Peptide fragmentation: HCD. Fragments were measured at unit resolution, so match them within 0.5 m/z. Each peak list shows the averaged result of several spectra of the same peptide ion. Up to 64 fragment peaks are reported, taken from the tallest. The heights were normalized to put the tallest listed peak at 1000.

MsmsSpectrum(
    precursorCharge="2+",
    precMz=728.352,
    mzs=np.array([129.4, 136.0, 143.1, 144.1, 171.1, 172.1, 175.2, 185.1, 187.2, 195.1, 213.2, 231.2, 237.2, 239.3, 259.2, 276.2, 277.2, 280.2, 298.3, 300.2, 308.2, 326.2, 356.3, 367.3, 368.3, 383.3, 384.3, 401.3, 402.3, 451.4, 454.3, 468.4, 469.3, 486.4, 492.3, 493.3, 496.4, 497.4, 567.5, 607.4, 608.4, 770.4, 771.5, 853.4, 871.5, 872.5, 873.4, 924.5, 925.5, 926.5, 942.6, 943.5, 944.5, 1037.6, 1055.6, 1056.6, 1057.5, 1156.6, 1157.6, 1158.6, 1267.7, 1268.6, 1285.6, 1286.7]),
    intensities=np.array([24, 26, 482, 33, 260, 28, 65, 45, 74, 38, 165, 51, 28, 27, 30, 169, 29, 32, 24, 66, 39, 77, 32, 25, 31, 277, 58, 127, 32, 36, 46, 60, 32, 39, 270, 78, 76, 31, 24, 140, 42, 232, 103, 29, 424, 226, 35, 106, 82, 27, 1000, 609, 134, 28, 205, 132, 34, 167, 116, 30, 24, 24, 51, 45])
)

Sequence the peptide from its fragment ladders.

A precursor at m/z 728.352 with charge 2+ means a neutral mass of 1454.689 Da.

y series (read from the C-terminus; start 19.018, water plus a proton):
y1 175.2: +156.2 = R
y2 276.2: +101.0 = T
y4 492.3: +216.1 = perhaps C + L/I, or D + T, or E + S (order unknown)
y5 607.4: +115.1 = D
y6 770.4: +163.0 = Y
y7 871.5: +101.1 = T
y8 942.6: +71.1 = A
y9 1055.6: +113.0 = L/I
y10 1156.6: +101.0 = T
y11 1285.6: +129.0 = E
Gap between the last y ion and the whole peptide (MH+): 170.1 = perhaps A + V, or G + L/I (order unknown)

Start at 1.007 (a proton) and follow the b series from the N-terminus:
b2 171.1: +170.1 = perhaps A + V, or G + L/I (order unknown)
b3 300.2: +129.1 = E
b4 401.3: +101.1 = T

These singly charged ions give only part of the sequence: [170.1]ETLATYD[216.1]TR. Read L as L or I.

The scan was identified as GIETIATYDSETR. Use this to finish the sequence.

170.1: GI, 170.106 by calculation
216.1: SE, 216.075 by calculation
Whole peptide: calculated 1454.689 Da, measured 1454.689.

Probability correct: 0.99
Fragment ions:
175.2,y1 +R
276.2,y2 +T
492.3,y4 +SE
607.4,y5 +D
770.4,y6 +Y
871.5,y7 +T
942.6,y8 +A
1055.6,y9 +I
1156.6,y10 +T
1285.6,y11 +E
171.1,b2 +GI
300.2,b3 +E
401.3,b4 +T
259.2,y2-NH3
853.4,y7-H2O
924.5,y8-H2O
1037.6,y9-H2O
1267.7,y11-H2O
383.3,b4-H2O
496.4,b5-H2O
567.5,b6-H2O
143.1,a2
486.4,a5
136.0,imm. Y
402.3,b4 13C
493.3,y4 13C
608.4,y5 13C
771.5,y6 13C
872.5,y7 13C
943.5,y8 13C
1056.6,y9 13C
1157.6,y10 13C
1286.7,y11 13C